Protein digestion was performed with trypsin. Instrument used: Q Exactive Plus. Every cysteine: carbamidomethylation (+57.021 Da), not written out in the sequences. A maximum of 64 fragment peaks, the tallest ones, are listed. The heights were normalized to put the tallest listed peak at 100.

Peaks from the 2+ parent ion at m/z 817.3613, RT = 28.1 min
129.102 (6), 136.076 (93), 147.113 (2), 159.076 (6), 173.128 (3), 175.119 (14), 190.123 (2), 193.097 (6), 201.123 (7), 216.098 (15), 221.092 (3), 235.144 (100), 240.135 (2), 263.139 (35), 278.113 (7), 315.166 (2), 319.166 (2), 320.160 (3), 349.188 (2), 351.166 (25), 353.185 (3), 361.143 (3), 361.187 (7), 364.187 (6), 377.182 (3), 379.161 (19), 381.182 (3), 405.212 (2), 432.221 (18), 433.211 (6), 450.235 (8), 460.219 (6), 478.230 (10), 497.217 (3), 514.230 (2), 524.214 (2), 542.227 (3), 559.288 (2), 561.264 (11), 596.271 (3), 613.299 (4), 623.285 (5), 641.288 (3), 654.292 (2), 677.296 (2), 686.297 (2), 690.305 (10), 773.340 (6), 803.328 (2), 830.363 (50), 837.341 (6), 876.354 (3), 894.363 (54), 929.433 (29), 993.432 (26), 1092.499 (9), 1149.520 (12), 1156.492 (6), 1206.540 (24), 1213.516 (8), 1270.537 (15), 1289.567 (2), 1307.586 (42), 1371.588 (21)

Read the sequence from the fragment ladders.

The precursor at m/z 817.3613, charge 2+, has a neutral mass of 1632.708 Da.

Reading the y ions from the C-terminus, with water plus a proton (19.018) as the start:
y1 175.119: +156.101 = R
y? 361.187: +186.068 = maybe W, or A + D, or E + G; order not shown
y? 432.221: +71.034 = A
y? 561.264: +129.043 = E
y? 690.305: +129.041 = E
y? 837.341: +147.036 = M(+15.99)
y? 894.363: +57.022 = G
y? 993.432: +99.069 = V
y? 1156.492: +163.060 = Y
y? 1213.516: +57.024 = G
y? 1270.537: +57.021 = G
y? 1371.588: +101.051 = T
Remainder from the last y ion to MH+: 262.13 = maybe V + Y; order not shown

Here is the b series, read from the N-terminus and starting from a proton (1.007):
b2 263.139: +262.132 = maybe V + Y; order not shown
b3 364.187: +101.048 = T
b? 478.230: +114.043 = a gap consistent with N, or G + G
b? 641.288: +163.058 = Y

These singly charged ions give only part of the sequence: {262.132}TGGYVGM[Oxidation]EEA{186.068}R.

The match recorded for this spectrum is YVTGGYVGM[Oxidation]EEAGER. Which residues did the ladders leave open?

262.132: YV, 262.132 by calculation
186.068: GE, 186.064 by calculation
The whole peptide comes to 1632.709 Da, against 1632.708 measured.

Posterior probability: 99%
Annotation: immonium Y at 136.076, int. TG at 159.076, int. VT-CO at 173.128, y1+ at 175.119, int. GY-CO at 193.097, int. VT at 201.123, int. TGG at 216.098, int. GY at 221.092, a2+ at 235.144, b2+ at 263.139, int. GGY at 278.113, int. VTGG at 315.166, int. GYV at 320.160, y3+ at 361.187, b3+ at 364.187, int. GGYV at 377.182, int. TGGY at 379.161, y4+ at 432.221, a5+ at 450.235, b5-H2O+ at 460.219, b5+ at 478.230, y9++ at 497.217, y5+ at 561.264, a6+ at 613.299, b6-H2O+ at 623.285, b6+ at 641.288, y13-H2O++ at 677.296, y13++ at 686.297, y6+ at 690.305, y7-CH4SO+ at 773.340, y8-CH4SO+ at 830.363, y7+ at 837.341, y8-H2O+ at 876.354, y8+ at 894.363, y9-CH4SO+ at 929.433, y9+ at 993.432, y10-CH4SO+ at 1092.499, y11-CH4SO+ at 1149.520, y10+ at 1156.492, y12-CH4SO+ at 1206.540, y11+ at 1213.516, y12+ at 1270.537, y13-CH4SO+ at 1307.586, y13+ at 1371.588